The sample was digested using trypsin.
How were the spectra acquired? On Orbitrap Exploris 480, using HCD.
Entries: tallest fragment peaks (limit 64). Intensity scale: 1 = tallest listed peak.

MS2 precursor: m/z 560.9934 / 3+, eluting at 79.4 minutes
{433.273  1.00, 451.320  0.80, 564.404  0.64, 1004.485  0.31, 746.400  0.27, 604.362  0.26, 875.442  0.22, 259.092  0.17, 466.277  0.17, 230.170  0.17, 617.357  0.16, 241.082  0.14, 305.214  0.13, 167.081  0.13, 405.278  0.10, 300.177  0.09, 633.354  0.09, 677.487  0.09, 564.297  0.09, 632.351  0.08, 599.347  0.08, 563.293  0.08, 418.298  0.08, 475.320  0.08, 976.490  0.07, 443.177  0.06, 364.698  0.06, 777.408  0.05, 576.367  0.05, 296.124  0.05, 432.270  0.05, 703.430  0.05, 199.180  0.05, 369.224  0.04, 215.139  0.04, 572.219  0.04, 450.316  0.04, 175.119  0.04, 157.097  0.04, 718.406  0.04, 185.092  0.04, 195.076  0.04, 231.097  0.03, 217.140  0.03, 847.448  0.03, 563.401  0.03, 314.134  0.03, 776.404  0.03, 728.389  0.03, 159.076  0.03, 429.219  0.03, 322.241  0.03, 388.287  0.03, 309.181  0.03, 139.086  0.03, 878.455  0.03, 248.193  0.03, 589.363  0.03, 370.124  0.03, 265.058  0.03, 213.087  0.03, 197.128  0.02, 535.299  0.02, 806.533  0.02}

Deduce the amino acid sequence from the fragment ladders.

The precursor appears at m/z 560.9934 with charge 3+; its neutral mass is 1679.958 Da.

The y series goes from the C-terminus, and its starting value is water plus a proton (19.018):
y1 451.320: +432.302 = K(+304.21)
y2 564.404: +113.084 = L/I
y3 677.487: +113.083 = L/I
y4 806.533: +129.046 = E
Beyond the last y ion, up to the whole peptide (MH+): 874.43 = an unread stretch

b ladder from the N-terminus, baseline proton = 1.007:
b1 433.273: +432.266 = Q with the terminal +304.21
b3 617.357: +184.084 = a mass that would fit P + S
b4 746.400: +129.043 = E
b5 875.442: +129.042 = E
b6 1004.485: +129.043 = E
From the final b ion to the full peptide (MH+, water subtracted): 658.47 = an unread stretch

Combined: (+304.21)-Q<184.084>EEELLK(+304.21). These steps give only the mass of each gap. Each L may be isoleucine.

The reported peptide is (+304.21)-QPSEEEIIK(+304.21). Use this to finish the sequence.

The gap of 184.084 is PS, calculated 184.085.
The peptide's calculated mass is 1679.959 Da.

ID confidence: 99%
Annotation:
157.097: internal PS-CO
167.081: internal PS-H2O
185.092: internal PS
231.097: internal EE-CO
241.082: internal EE-H2O
259.092: internal EE
296.124: internal PSE-H2O
305.214: whole tag
314.134: internal PSE
405.278: a1
433.273: b1
443.177: internal PSEE
451.320: y1
564.404: y2
572.219: internal PSEEE
589.363: a3
599.347: b3-H2O
617.357: b3
677.487: y3
718.406: a4
728.389: b4-H2O
746.400: b4
806.533: y4
847.448: a5
875.442: b5
976.490: a6
1004.485: b6